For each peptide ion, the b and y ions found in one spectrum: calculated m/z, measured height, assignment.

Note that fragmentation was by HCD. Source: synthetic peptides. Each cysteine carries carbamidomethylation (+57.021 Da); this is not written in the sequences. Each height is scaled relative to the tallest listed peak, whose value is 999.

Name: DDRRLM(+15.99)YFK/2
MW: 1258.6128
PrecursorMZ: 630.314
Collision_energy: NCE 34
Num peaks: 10
147.113 499 y1
294.181 199 y2
387.162 66 b3
402.195 118 b6++
457.245 110 y3
483.727 56 b7++
515.287 999 y7++
543.263 155 b4
557.261 170 b8++
572.800 702 y8++

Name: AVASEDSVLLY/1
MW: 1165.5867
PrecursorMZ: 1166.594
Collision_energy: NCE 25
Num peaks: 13
171.113 13 b2
242.150 42 b3
295.165 18 y2
329.182 44 b4
408.249 17 y3
458.225 71 b5
573.251 213 b6
660.284 496 b7
759.352 819 b8
872.436 999 b9
925.451 19 y8
985.520 477 b10
996.488 23 y9

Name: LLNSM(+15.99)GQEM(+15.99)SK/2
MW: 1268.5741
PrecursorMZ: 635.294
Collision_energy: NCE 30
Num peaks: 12
147.113 190 y1
227.175 672 b2
234.145 251 y2
341.218 236 b3
381.180 169 y3
510.223 213 y4
522.210 457 y9++
578.752 136 y10++
695.303 809 y6
842.338 314 y7
929.370 695 y8
1043.413 999 y9

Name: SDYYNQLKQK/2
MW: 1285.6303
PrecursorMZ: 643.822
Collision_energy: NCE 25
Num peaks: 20
147.113 128 y1
203.066 104 b2
275.171 156 y2
366.130 264 b3
379.730 12 y6++
403.266 154 y3
461.261 116 y7++
516.350 109 y4
529.193 51 b4
542.793 999 y8++
570.770 8 b9++
600.306 123 y9++
643.236 32 b5
758.452 337 y6
771.294 69 b6
884.378 84 b7
921.515 263 y7
1012.473 30 b8
1084.579 93 y8
1140.532 88 b9